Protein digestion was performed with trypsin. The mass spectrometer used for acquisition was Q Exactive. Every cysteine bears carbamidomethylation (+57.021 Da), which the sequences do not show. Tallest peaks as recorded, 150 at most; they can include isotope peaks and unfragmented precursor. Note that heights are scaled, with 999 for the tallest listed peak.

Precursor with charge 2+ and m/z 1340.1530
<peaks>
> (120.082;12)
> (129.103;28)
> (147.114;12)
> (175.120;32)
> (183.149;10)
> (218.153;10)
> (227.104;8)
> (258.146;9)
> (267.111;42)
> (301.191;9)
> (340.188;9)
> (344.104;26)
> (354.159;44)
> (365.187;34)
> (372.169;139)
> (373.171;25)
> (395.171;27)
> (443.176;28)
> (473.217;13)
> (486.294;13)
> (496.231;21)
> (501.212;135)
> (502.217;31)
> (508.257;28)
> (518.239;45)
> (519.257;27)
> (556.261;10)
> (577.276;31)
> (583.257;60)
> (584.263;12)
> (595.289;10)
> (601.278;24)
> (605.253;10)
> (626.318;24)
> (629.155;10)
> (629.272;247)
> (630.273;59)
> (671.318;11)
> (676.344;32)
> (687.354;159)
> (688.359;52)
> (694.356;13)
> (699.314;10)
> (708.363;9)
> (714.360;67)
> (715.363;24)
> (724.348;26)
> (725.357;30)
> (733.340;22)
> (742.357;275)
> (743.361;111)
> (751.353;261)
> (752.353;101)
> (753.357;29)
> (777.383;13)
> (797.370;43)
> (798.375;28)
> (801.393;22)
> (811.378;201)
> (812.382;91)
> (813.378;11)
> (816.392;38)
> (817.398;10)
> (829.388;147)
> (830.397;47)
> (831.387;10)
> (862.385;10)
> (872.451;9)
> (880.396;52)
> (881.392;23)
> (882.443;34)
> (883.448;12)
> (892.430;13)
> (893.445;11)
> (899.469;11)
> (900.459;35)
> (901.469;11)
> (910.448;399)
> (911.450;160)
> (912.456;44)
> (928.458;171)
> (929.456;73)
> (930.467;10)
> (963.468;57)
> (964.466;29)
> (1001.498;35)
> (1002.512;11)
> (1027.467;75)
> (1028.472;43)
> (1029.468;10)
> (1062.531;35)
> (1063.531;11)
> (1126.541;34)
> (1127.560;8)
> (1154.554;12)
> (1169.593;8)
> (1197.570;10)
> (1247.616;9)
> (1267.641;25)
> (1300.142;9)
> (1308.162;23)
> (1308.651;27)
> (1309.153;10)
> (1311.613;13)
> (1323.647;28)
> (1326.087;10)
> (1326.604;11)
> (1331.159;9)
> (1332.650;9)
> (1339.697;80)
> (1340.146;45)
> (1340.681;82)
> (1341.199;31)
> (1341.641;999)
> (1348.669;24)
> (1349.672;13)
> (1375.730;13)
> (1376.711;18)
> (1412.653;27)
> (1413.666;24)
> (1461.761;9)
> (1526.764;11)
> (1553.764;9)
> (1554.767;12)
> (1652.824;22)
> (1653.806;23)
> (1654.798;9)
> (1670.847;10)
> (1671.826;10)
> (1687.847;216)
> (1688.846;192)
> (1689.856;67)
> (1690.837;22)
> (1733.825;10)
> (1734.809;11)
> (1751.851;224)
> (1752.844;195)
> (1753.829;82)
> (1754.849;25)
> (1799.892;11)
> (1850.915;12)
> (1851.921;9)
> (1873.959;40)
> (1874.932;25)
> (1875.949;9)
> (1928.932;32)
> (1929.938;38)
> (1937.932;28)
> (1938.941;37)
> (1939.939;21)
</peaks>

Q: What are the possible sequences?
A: AYHEQLSVPEITNAVFEPASMM(ox)AK, 95%

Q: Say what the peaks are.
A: 147.114 y1 +K; 218.153 y2 +A; 365.187 y3 +M(ox); 496.231 y4 +M; 583.257 y5 +S; 751.353 y7 +PA; 880.396 y8 +E; 1027.467 y9 +F; 1126.541 y10 +V; 1197.570 y11 +A; 1311.613 y12 +N; 1412.653 y13 +T; 1751.851 y16 +PEI; 1850.915 y17 +V; 1937.932 y18 +S; 372.169 b3 +AYH; 501.212 b4 +E; 629.272 b5 +Q; 742.357 b6 +L; 829.388 b7 +S; 928.458 b8 +V; 1154.554 b10 +PE; 1267.641 b11 +I; 1553.764 b14 +TNA; 777.383 b14²⁺; 1652.824 b15 +V; 1799.892 b16 +F; 900.459 b16²⁺; 1928.932 b17 +E; 129.103 y1-H2O; 301.191 y3-CH4SO; 687.354 y7-CH4SO; 733.340 y7-H2O; 816.392 y8-CH4SO; 862.385 y8-H2O; 963.468 y9-CH4SO; 1062.531 y10-CH4SO; 1247.616 y12-CH4SO; 1348.669 y13-CH4SO; 1687.847 y16-CH4SO; 1733.825 y16-H2O; 1734.809 y16-NH3; 1873.959 y18-CH4SO; 354.159 b3-H2O; 724.348 b6-H2O; 811.378 b7-H2O; 910.448 b8-H2O; 473.217 a4; 601.278 a5; 714.360 a6; 801.393 a7; 1331.159 prec-H2O²⁺; 1340.146 prec²⁺; 227.104 internal PE; 267.111 internal HE; 340.188 internal PEI; 395.171 internal HEQ; 508.257 internal HEQL; 626.318 internal PEITNA; 120.082 F immonium; 373.171 b3 iso1; 502.217 b4 iso1; 584.263 y5 iso1; 630.273 b5 iso1; 688.359 y7-CH4SO iso1; 715.363 a6 iso1; 743.361 b6 iso1; 752.353 y7 iso1; 753.357 y7 iso2; 812.382 b7-H2O iso1; 813.378 b7-H2O iso2; 817.398 y8-CH4SO iso1; 830.397 b7 iso1; 881.392 y8 iso1; 911.450 b8-H2O iso1; 912.456 b8-H2O iso2; 929.456 b8 iso1; 930.467 b8 iso2; 964.466 y9-CH4SO iso1; 1028.472 y9 iso1; 1029.468 y9 iso2; 1063.531 y10-CH4SO iso1; 1349.672 y13-CH4SO iso1; 1413.666 y13 iso1; 1554.767 b14 iso1; 1688.846 y16-CH4SO iso1; 1689.856 y16-CH4SO iso2; 1752.844 y16 iso1; 1851.921 y17 iso1; 1929.938 b17 iso1; 1938.941 y18 iso1; 1939.939 y18 iso2

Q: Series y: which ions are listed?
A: y1, y2, y3, y4, y5, y7, y8, y9, y10, y11, y12, y13, y16, y17 and y18.

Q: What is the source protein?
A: Tubulin alpha-5 chain (TUBA5, B9DHQ0), residues 281 to 304 (shared; other genes: 1).

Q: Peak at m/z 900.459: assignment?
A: The peak at m/z 900.459 is the ion b16²⁺, which here means the first 16 residues (AYHEQLSVPEITNAVF), charge 2+.